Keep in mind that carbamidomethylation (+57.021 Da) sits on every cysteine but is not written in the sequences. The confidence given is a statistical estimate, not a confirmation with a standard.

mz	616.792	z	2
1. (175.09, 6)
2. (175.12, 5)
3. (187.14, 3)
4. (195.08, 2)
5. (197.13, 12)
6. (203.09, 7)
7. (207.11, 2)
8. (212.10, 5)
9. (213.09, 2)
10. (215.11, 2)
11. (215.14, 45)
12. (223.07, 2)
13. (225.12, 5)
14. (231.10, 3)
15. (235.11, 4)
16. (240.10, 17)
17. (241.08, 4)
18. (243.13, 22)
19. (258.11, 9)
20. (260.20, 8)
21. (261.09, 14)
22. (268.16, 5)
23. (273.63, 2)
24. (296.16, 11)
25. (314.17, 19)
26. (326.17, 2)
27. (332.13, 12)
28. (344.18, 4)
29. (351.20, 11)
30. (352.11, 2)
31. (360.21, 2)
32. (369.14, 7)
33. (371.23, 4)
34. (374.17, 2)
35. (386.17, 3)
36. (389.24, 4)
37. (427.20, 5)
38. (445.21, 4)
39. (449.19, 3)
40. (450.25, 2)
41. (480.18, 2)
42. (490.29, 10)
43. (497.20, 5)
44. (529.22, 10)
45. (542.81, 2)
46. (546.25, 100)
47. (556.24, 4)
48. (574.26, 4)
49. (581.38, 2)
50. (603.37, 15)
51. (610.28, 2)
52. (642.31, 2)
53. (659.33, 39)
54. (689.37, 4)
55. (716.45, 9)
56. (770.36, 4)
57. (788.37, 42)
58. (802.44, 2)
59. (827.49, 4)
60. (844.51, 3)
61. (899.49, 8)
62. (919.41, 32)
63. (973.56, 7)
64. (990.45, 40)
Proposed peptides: {"ELAMEIPNCR": "confident, 99%"}
Formula: C50H85N15O17S2
Calculated mass: 1231.5689 Da
Cleavage: one end was not made by the enzyme
Matched peaks:
175.09	int(AM-CO)
175.12	y1
203.09	int(AM)
212.10	int(PN)
215.14	a2
225.12	b2-H2O
243.13	b2
261.09	int(ME)
296.16	b3-H2O
314.17	b3
332.13	int(AME)
374.17	int(MEI)
427.20	b4-H2O
445.21	b4
449.19	y3
529.22	y4-NH3
546.25	y4
556.24	b5-H2O
574.26	b5
659.33	y5
770.36	y6-H2O
788.37	y6
919.41	y7
990.45	y8

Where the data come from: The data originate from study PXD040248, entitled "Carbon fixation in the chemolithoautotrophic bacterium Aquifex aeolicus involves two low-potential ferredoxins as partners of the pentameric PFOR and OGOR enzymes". Sample organism: Aquifex aeolicus. Sample details: strain: VF5; material: cells; medium: SME mineral medium with thiosulfate under H2/CO2; time: late exponential phase; extract: total protein extract (5% SDS), S-Trap digestion. Protease for the digest: trypsin. MS2 spectra: HCD, acquired on Q Exactive.